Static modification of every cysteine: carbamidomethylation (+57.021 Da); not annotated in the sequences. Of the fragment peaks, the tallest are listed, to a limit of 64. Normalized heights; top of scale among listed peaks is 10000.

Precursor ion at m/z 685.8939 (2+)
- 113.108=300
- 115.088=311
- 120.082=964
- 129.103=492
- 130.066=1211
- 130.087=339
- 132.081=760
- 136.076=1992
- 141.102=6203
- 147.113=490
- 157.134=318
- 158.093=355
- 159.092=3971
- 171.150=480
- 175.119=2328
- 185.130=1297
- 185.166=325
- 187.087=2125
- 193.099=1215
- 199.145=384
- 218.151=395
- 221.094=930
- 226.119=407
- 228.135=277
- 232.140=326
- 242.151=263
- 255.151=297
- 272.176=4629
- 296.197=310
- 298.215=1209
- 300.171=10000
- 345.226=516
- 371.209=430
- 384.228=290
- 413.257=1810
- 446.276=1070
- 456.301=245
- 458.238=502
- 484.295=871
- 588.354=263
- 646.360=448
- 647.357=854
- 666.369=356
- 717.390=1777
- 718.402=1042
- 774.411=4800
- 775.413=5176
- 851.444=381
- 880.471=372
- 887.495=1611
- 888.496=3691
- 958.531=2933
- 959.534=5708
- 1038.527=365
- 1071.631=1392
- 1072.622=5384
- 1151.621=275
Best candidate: LWIALGAAETLGR
Reliability: 0.99
Molecular formula: C63H103N17O17
Backbone bonds with an ion: 9 of 12
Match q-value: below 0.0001
Protein match: Methionine--tRNA ligase (metG, A0AAD3X567)
Protein positions: 483-495
Neutral mass: 1369.773 Da
Assignments:
- 113.108=300 unassigned
- 115.088=311 unassigned
- 120.082=964 unassigned
- 129.103=492 unassigned
- 130.066=1211 unassigned
- 130.087=339 unassigned
- 132.081=760 unassigned
- 136.076=1992 unassigned
- 141.102=6203 unassigned
- 147.113=490 unassigned
- 157.134=318 int(IA-CO)
- 158.093=355 y1-NH3
- 159.092=3971 W immonium
- 171.150=480 unassigned
- 175.119=2328 y1
- 185.130=1297 int(IA)
- 185.166=325 unassigned
- 187.087=2125 unassigned
- 193.099=1215 unassigned
- 199.145=384 unassigned
- 218.151=395 unassigned
- 221.094=930 unassigned
- 226.119=407 unassigned
- 228.135=277 unassigned
- 232.140=326 y2
- 242.151=263 int(ALG)
- 255.151=297 unassigned
- 272.176=4629 a2
- 296.197=310 unassigned
- 298.215=1209 int(IAL)
- 300.171=10000 b2
- 345.226=516 y3
- 371.209=430 int(WIA)
- 384.228=290 unassigned
- 413.257=1810 b3
- 446.276=1070 y4
- 456.301=245 a4
- 458.238=502 unassigned
- 484.295=871 b4
- 588.354=263 unassigned
- 646.360=448 unassigned
- 647.357=854 unassigned
- 666.369=356 unassigned
- 717.390=1777 y7
- 718.402=1042 unassigned
- 774.411=4800 y8
- 775.413=5176 unassigned
- 851.444=381 unassigned
- 880.471=372 unassigned
- 887.495=1611 y9
- 888.496=3691 unassigned
- 958.531=2933 y10
- 959.534=5708 unassigned
- 1038.527=365 unassigned
- 1071.631=1392 unassigned
- 1072.622=5384 unassigned
- 1151.621=275 unassigned

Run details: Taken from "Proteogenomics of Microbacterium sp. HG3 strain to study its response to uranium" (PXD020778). The biological material was derived from Microbacterium sp. Experimental condition: strain: HG3. For digestion, trypsin was used. The data come from Q Exactive HF.